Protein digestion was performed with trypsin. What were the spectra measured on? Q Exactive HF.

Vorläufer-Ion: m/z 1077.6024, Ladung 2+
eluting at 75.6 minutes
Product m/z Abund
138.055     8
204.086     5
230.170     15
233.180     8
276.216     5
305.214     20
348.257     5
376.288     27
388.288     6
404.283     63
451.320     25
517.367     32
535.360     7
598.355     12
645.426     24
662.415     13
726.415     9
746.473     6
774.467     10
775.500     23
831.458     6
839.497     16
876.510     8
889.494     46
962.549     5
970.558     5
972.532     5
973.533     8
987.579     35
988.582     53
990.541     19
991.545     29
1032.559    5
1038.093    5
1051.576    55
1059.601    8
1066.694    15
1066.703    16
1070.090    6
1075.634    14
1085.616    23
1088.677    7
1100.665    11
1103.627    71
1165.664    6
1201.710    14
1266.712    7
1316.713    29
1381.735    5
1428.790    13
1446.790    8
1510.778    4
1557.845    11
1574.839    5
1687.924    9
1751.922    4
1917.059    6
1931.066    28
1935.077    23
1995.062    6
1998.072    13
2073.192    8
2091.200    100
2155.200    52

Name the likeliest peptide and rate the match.
[+304.2071]-VLQEDTLPDLQM[+15.9949]K[+304.2071]
Assignment confidence: very strong

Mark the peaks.
whole tag at 305.214, a1 at 376.288, b1 at 404.283, y1 at 451.320, b2 at 517.367, y2 at 598.355, b3 at 645.426, y3-CH4SO at 662.415, y3 at 726.415, a4 at 746.473, b4 at 774.467, y4-CH4SO at 775.500, y4 at 839.497, b5 at 889.494, a6 at 962.549, b6-H2O at 972.532, y6-CH4SO at 987.579, b6 at 990.541, y6 at 1051.576, a7 at 1075.634, b7-H2O at 1085.616, y7-CH4SO at 1100.665, b7 at 1103.627, y8-CH4SO at 1201.710, b10 at 1428.790